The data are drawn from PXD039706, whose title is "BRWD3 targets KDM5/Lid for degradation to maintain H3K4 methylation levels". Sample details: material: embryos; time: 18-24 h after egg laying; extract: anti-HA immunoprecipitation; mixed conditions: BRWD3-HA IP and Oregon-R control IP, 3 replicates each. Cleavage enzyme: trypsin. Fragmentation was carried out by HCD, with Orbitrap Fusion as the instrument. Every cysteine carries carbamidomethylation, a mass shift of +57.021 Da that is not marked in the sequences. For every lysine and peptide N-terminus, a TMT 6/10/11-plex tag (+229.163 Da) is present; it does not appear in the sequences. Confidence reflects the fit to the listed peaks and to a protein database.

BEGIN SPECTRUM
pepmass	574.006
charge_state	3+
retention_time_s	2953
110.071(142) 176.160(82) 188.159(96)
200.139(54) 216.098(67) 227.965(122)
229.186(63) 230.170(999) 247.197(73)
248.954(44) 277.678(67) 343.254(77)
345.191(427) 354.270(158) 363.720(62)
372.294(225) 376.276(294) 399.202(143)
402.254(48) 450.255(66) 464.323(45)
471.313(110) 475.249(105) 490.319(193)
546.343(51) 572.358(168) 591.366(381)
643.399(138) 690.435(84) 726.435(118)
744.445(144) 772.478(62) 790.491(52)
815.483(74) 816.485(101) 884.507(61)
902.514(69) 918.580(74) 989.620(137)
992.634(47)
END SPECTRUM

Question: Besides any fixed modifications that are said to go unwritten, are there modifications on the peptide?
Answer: No, there is none to report.

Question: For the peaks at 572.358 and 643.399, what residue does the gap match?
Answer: Gap 71.041: alanine (A), residue mass 71.037.

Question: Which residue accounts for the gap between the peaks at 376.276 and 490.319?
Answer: They sit 114.043 apart, and that matches asparagine (N) (residue mass 114.043).

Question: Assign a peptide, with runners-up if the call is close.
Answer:
  LQTATASQVTNK 99%

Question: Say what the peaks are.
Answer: 230.17 intact tag | 343.25 b1 | 376.28 y1 | 471.31 b2 | 490.32 y2 | 572.36 b3 | 591.37 y3 | 643.40 b4 | 690.44 y4 | 726.44 b5-H2O | 744.45 b5 | 815.48 b6 | 884.51 b7-H2O | 902.51 b7

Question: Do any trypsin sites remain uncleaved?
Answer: Missed sites: 0.

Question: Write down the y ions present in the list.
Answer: y1, y2, y3 and y4.

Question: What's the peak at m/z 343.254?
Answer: The peak at m/z 343.254 comes from b1, that is, the first residue (L), charge 1+.